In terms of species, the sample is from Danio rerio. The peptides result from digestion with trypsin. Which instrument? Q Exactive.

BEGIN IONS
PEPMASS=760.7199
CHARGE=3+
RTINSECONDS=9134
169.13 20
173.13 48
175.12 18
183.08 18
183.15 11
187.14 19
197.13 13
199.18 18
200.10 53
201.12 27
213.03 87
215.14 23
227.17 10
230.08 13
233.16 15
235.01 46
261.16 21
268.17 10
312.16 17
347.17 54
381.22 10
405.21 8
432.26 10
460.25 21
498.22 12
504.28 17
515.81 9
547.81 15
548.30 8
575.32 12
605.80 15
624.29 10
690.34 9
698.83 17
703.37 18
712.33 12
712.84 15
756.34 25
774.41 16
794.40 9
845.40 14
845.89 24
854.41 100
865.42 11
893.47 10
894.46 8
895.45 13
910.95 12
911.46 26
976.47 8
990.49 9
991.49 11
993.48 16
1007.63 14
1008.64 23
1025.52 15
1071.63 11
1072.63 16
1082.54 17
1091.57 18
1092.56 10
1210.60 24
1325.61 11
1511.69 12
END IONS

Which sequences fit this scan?
1. AQFLIPVDADGQNHAQASLER 99%

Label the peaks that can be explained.
y1+	175.12
y4+	504.28
y5+	575.32
y6+	703.37
y7+	774.41
y9+	1025.52
y11+	1210.60
y11++	605.80
y12+	1325.61
y13++	698.83
y14+	1511.69
y14++	756.34
y16++	854.41
y17++	910.95
b2+	200.10
b3+	347.17
b4+	460.25
y16-H2O++	845.40
y16-NH3++	845.89
b2-NH3+	183.08
a4+	432.26
internal-PV-CO	169.13
internal-SL-CO	173.13
internal-PV	197.13
internal-LI-CO	199.18
internal-SL	201.12
internal-LI	227.17
internal-FL-CO	233.16
internal-FL	261.16
internal-PVD	312.16
y17++ 13C	911.46
Apparently also in the isolation window: TIIITSDVTKDPVTGLSSTSSR (3+, m/z 760.08): b2+ 215.14, y6+ 624.29, y8+ 794.40, y9+ 895.45, b10+ 1072.63, y11+ 1091.57